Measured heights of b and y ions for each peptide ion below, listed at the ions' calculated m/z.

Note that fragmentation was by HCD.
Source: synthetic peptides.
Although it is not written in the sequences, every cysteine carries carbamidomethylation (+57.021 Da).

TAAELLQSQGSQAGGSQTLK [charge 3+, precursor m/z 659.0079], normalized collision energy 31
m/z 147.113, height 23, id y1 | m/z 173.092, height 80, id b2 | m/z 244.129, height 26, id b3
m/z 260.197, height 11, id y2 | m/z 317.182, height 1, id y6(2+) | m/z 345.693, height 1, id y7(2+)
m/z 361.245, height 11, id y3 | m/z 373.172, height 33, id b4 | m/z 381.211, height 3, id y8(2+)
m/z 445.241, height 1, id y9(2+) | m/z 486.256, height 40, id b5 | m/z 488.757, height 1, id y10(2+)
m/z 489.303, height 5, id y4 | m/z 517.267, height 3, id y11(2+) | m/z 576.335, height 7, id y5
m/z 599.340, height 24, id b6 | m/z 624.813, height 3, id y13(2+) | m/z 633.357, height 20, id y6
m/z 688.842, height 1, id y14(2+) | m/z 690.378, height 100, id y7 | m/z 727.398, height 10, id b7
m/z 745.384, height 3, id y15(2+) | m/z 761.415, height 71, id y8 | m/z 814.430, height 4, id b8
m/z 889.474, height 13, id y9 | m/z 942.489, height 4, id b9 | m/z 976.506, height 11, id y10
m/z 999.511, height 5, id b10 | m/z 1033.527, height 24, id y11 | m/z 1086.543, height 1, id b11
m/z 1161.586, height 3, id y12 | m/z 1214.601, height 1, id b12 | m/z 1248.618, height 11, id y13
m/z 1342.660, height 1, id b14 | m/z 1376.676, height 2, id y14 | m/z 1489.760, height 1, id y15

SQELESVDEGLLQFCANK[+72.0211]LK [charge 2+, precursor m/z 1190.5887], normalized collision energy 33
m/z 147.113, height 20, id y1 | m/z 216.098, height 93, id b2 | m/z 260.197, height 21, id y2
m/z 345.140, height 100, id b3 | m/z 458.225, height 18, id b4 | m/z 460.313, height 15, id y3
m/z 574.356, height 26, id y4

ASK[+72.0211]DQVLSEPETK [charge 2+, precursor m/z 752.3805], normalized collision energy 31
m/z 147.113, height 22, id y1 | m/z 159.076, height 7, id b2 | m/z 248.160, height 29, id y2
m/z 359.193, height 15, id b3 | m/z 377.203, height 1, id y3 | m/z 402.211, height 9, id y7(2+)
m/z 451.235, height 2, id b8(2+) | m/z 474.256, height 100, id y4 | m/z 573.288, height 3, id y10(2+)
m/z 602.278, height 6, id b5 | m/z 603.298, height 11, id y5 | m/z 673.346, height 12, id y11(2+)
m/z 690.330, height 48, id y6 | m/z 701.346, height 9, id b6 | m/z 716.862, height 2, id y12(2+)
m/z 803.415, height 49, id y7 | m/z 814.430, height 4, id b7 | m/z 901.463, height 1, id b8
m/z 902.483, height 26, id y8 | m/z 1030.542, height 10, id y9 | m/z 1127.558, height 3, id b10
m/z 1145.568, height 21, id y10 | m/z 1345.685, height 3, id y11

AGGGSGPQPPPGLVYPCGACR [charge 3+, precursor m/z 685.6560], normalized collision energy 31
m/z 129.066, height 12, id b2 | m/z 175.119, height 100, id y1 | m/z 186.087, height 6, id b3
m/z 243.109, height 2, id b4 | m/z 335.150, height 6, id y2 | m/z 360.649, height 8, id y6(2+)
m/z 406.187, height 1, id y3 | m/z 442.181, height 9, id y7(2+) | m/z 463.208, height 17, id y4
m/z 484.215, height 19, id b7 | m/z 612.274, height 21, id b8 | m/z 623.239, height 7, id y5
m/z 720.292, height 56, id y6 | m/z 722.347, height 13, id y13(2+) | m/z 786.377, height 2, id y14(2+)
m/z 806.379, height 13, id b10 | m/z 834.903, height 2, id y15(2+) | m/z 883.355, height 15, id y7
m/z 906.930, height 2, id y17(2+) | m/z 935.440, height 11, id y18(2+) | m/z 960.453, height 20, id b12
m/z 982.423, height 16, id y8 | m/z 992.462, height 1, id y20(2+) | m/z 1073.537, height 18, id b13
m/z 1095.507, height 1, id y9 | m/z 1172.606, height 3, id b14 | m/z 1335.669, height 2, id b15

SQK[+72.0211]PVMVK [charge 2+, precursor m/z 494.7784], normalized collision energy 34
m/z 147.113, height 32, id y1 | m/z 216.098, height 31, id b2 | m/z 246.181, height 17, id y2
m/z 287.175, height 2, id y5(2+) | m/z 377.222, height 30, id y3 | m/z 387.233, height 6, id y6(2+)
m/z 416.214, height 27, id b3 | m/z 451.262, height 18, id y7(2+) | m/z 476.290, height 9, id y4
m/z 513.267, height 1, id b4 | m/z 573.343, height 100, id y5 | m/z 612.335, height 4, id b5
m/z 743.376, height 2, id b6 | m/z 773.459, height 59, id y6 | m/z 842.444, height 1, id b7

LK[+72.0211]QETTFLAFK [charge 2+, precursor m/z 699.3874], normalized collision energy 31
m/z 147.113, height 87, id y1 | m/z 294.181, height 23, id y2 | m/z 313.189, height 43, id y5(2+)
m/z 314.207, height 100, id b2 | m/z 336.682, height 3, id b5(2+) | m/z 365.218, height 25, id y3
m/z 442.266, height 22, id b3 | m/z 517.282, height 41, id b8(2+) | m/z 625.371, height 12, id y5
m/z 626.335, height 28, id b10(2+) | m/z 672.356, height 15, id b5 | m/z 726.419, height 13, id y6
m/z 827.466, height 17, id y7 | m/z 920.472, height 4, id b7 | m/z 956.509, height 39, id y8
m/z 1084.567, height 72, id y9 | m/z 1251.662, height 1, id b10 | m/z 1284.683, height 3, id y10

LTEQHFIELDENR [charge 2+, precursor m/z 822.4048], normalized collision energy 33
m/z 175.119, height 23, id y1 | m/z 215.139, height 11, id b2 | m/z 289.162, height 24, id y2
m/z 344.182, height 5, id b3 | m/z 388.183, height 5, id y6(2+) | m/z 418.204, height 39, id y3
m/z 533.231, height 8, id y4 | m/z 586.788, height 27, id y9(2+) | m/z 609.299, height 18, id b5
m/z 646.315, height 23, id y5 | m/z 715.339, height 9, id y11(2+) | m/z 756.367, height 19, id b6
m/z 765.863, height 13, id y12(2+) | m/z 775.358, height 51, id y6 | m/z 869.452, height 10, id b7
m/z 888.442, height 77, id y7 | m/z 998.494, height 9, id b8 | m/z 1035.510, height 100, id y8
m/z 1172.569, height 64, id y9 | m/z 1300.628, height 7, id y10 | m/z 1429.671, height 6, id y11

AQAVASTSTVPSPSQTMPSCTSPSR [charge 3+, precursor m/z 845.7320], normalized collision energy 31
m/z 175.119, height 13, id y1 | m/z 200.103, height 20, id b2 | m/z 262.151, height 5, id y2
m/z 271.140, height 30, id b3 | m/z 274.145, height 1, id y5(2+) | m/z 370.208, height 10, id b4
m/z 441.246, height 10, id b5 | m/z 446.203, height 11, id y8(2+) | m/z 446.236, height 5, id y4
m/z 511.723, height 4, id y9(2+) | m/z 528.278, height 2, id b6 | m/z 547.283, height 6, id y5
m/z 626.276, height 2, id y11(2+) | m/z 629.325, height 5, id b7 | m/z 707.314, height 6, id y6
m/z 716.357, height 3, id b8 | m/z 718.319, height 14, id y13(2+) | m/z 761.835, height 3, id y14(2+)
m/z 794.346, height 3, id y7 | m/z 810.361, height 12, id y15(2+) | m/z 817.405, height 2, id b9
m/z 859.895, height 1, id y16(2+) | m/z 891.399, height 100, id y8 | m/z 916.473, height 3, id b10
m/z 1022.439, height 20, id y9 | m/z 1083.494, height 1, id y21(2+) | m/z 1100.558, height 1, id b12
m/z 1123.487, height 18, id y10 | m/z 1168.547, height 4, id y23(2+) | m/z 1197.611, height 1, id b13
m/z 1251.546, height 5, id y11 | m/z 1338.578, height 5, id y12 | m/z 1522.662, height 1, id y14
m/z 1619.715, height 2, id y15

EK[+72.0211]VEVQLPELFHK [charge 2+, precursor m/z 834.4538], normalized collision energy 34
m/z 147.113, height 14, id y1 | m/z 284.172, height 40, id y2 | m/z 330.166, height 75, id b2
m/z 429.234, height 41, id b3 | m/z 431.240, height 26, id y3 | m/z 544.324, height 18, id y4
m/z 558.277, height 15, id b4 | m/z 657.345, height 7, id b5 | m/z 673.367, height 5, id y5
m/z 770.420, height 100, id y6 | m/z 883.504, height 31, id y7 | m/z 995.541, height 13, id b8
m/z 1011.562, height 20, id y8 | m/z 1110.631, height 33, id y9 | m/z 1239.673, height 43, id y10
m/z 1338.742, height 29, id y11

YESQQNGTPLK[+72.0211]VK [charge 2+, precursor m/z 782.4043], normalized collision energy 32
m/z 147.113, height 78, id y1 | m/z 246.181, height 29, id y2 | m/z 293.113, height 71, id b2
m/z 446.297, height 33, id y3 | m/z 559.381, height 2, id y4 | m/z 592.835, height 8, id y10(2+)
m/z 636.351, height 14, id y11(2+) | m/z 656.434, height 100, id y5 | m/z 659.817, height 5, id b11(2+)
m/z 750.305, height 12, id b6 | m/z 757.482, height 16, id y6 | m/z 814.503, height 33, id y7
m/z 928.546, height 36, id y8 | m/z 1005.427, height 5, id b9 | m/z 1056.605, height 28, id y9
m/z 1271.695, height 21, id y11 | m/z 1318.627, height 8, id b11

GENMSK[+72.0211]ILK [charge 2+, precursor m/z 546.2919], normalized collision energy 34
m/z 147.113, height 52, id y1 | m/z 187.071, height 53, id b2 | m/z 260.197, height 41, id y2
m/z 301.114, height 33, id b3 | m/z 373.281, height 24, id y3 | m/z 396.238, height 3, id y6(2+)
m/z 432.155, height 2, id b4 | m/z 453.260, height 1, id y7(2+) | m/z 573.397, height 28, id y4
m/z 660.429, height 100, id y5 | m/z 791.470, height 42, id y6 | m/z 905.512, height 75, id y7

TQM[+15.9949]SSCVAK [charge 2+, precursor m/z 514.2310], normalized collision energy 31
m/z 147.113, height 34, id y1 | m/z 218.150, height 42, id y2 | m/z 230.114, height 100, id b2
m/z 317.218, height 17, id y3 | m/z 377.149, height 12, id b3 | m/z 551.213, height 1, id b5
m/z 651.313, height 3, id y6 | m/z 881.349, height 1, id b8